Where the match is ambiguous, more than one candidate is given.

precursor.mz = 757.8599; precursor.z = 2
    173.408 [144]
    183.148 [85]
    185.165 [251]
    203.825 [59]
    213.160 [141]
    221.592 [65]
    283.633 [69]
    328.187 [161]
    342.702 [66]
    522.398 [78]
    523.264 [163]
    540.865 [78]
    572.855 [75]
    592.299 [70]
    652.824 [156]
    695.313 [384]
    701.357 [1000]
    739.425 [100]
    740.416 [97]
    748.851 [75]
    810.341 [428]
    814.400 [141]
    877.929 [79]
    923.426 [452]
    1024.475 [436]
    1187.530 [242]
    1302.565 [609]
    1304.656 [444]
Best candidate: VIDYTIDGDGQYR [very high, 99%]
Mods: none
Elemental formula: C66H99N17O24
Matched intensity: 55%
Bond coverage: 7 of 12
Source protein: Transposase DDE domain protein (FEAC_27490, A0A0D8FRB5)
Protein positions: 280-292
Matched peaks:
mz,ion
185.165,a2
213.160,b2
328.187,b3
523.264,y4
592.299,b5
695.313,y6
748.851,parent-H2O++
810.341,y7
923.426,y8
1024.475,y9
1187.530,y10
1302.565,y11

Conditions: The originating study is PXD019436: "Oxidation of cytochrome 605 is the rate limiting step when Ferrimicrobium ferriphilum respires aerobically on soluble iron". Sample: Ferrimicrobium acidiphilum DSM 19497. Sample conditions: strain: DSM 19497; material: cells. Digestion of the proteins employed trypsin. Instrument and fragmentation method: Orbitrap Fusion, HCD.